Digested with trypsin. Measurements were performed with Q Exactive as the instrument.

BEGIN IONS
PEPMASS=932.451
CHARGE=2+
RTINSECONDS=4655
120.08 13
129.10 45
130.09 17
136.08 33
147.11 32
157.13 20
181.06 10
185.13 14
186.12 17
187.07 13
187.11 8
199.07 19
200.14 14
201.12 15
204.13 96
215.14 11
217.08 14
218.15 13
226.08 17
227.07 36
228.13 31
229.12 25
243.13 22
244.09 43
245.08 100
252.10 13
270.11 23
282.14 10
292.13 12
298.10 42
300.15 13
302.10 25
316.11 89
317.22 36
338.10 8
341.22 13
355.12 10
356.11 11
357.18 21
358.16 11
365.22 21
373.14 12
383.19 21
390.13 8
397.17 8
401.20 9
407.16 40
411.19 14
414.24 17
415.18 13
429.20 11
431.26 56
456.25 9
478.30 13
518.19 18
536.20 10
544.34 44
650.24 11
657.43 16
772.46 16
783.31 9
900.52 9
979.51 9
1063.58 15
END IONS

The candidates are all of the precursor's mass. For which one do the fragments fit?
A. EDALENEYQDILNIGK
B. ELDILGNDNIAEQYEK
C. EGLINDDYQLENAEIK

The answer is A. Totals of matched b and y ions: 12 for A, 3 for B and 3 for C.

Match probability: 99%
Annotated peaks: 129.10 is y1-H2O, 130.09 is y1-NH3, 136.08 is Imm-Y, 147.11 is y1, 157.13 is internal AL-CO, 185.13 is internal AL, 186.12 is y2-H2O, 187.07 is internal DA, 187.11 is y2-NH3, 200.14 is internal LN-CO, 204.13 is y2, 215.14 is internal LE-CO, 217.08 is a2, 226.08 is internal EN-H2O, 227.07 is b2-H2O, 228.13 is internal LN, 243.13 is internal LE, 244.09 is internal EN, 245.08 is b2, 292.13 is internal YQ, 298.10 is b3-H2O, 300.15 is internal DAL, 316.11 is b3, 317.22 is y3, 341.22 is internal ILN, 355.12 is internal ENE-H2O, 373.14 is internal ENE, 401.20 is a4, 407.16 is internal NEY, 411.19 is b4-H2O, 414.24 is y4-NH3, 429.20 is b4, 431.26 is y4, 456.25 is internal DILN, 536.20 is internal ENEY, 544.34 is y5, 657.43 is y6, 772.46 is y7, 783.31 is b7-H2O, 900.52 is y8, 1063.58 is y9
Likely co-fragmented peptide: IDQGLDELSDGEIIFAK/2 at m/z 931.97, with 218.15 is y2, 229.12 is b2, 357.18 is b3, 365.22 is y3, 478.30 is y4, 979.51 is y9